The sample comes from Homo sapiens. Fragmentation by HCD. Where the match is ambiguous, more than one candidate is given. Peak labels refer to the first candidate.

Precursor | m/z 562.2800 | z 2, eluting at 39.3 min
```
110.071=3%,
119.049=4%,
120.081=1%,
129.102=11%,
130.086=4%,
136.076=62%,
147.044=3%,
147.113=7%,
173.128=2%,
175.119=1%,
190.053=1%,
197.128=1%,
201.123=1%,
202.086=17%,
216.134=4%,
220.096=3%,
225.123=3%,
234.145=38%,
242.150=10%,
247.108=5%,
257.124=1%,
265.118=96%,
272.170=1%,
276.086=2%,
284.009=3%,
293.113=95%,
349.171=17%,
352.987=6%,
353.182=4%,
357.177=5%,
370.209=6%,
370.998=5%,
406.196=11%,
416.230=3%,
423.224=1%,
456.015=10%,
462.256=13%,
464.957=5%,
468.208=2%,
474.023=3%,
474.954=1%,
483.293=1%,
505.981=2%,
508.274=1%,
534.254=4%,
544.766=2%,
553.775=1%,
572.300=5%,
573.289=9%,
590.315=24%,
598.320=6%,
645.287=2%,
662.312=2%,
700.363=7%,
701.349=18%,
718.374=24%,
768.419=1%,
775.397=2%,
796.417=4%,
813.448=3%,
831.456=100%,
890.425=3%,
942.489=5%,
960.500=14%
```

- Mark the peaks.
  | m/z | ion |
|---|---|
| 147.113 | y1 +K |
| 234.145 | y2 +S |
| 349.171 | y3 +D |
| 462.256 | y4 +L |
| 590.315 | y5 +Q |
| 718.374 | y6 +Q |
| 831.456 | y7 +L |
| 416.230 | y7 2+ |
| 960.500 | y8 +E |
| 293.113 | b2 +YE |
| 406.196 | b3 +L |
| 534.254 | b4 +Q |
| 662.312 | b5 +Q |
| 775.397 | b6 +L |
| 890.425 | b7 +D |
| 129.102 | y1-H2O |
| 130.086 | y1-NH3 |
| 216.134 | y2-H2O |
| 572.300 | y5-H2O |
| 573.289 | y5-NH3 |
| 700.363 | y6-H2O |
| 701.349 | y6-NH3 |
| 813.448 | y7-H2O |
| 942.489 | y8-H2O |
| 645.287 | b5-NH3 |
| 265.118 | a2 |
| 553.775 | prec-NH3 2+ |
| 242.150 | internal LQ |
| 257.124 | internal QQ |
| 357.177 | internal QLD |
| 370.209 | internal LQQ |
| 483.293 | internal LQQL |
| 136.076 | Imm-Y |

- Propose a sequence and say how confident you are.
  YELQQLDSK, probability 0.90

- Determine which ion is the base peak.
  That's y7 at m/z 831.456, in other words the last 7 residues (LQQLDSK), charge 1+.

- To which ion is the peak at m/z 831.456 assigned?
  mz=831.456; ion=y7; description=the last 7 residues (LQQLDSK), charge 1+

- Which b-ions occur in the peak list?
  b2, b3, b4, b5, b6 and b7.

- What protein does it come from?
  Signal transducer and activator of transcription 1-alpha/beta (STAT1, P42224), residues 5 to 13.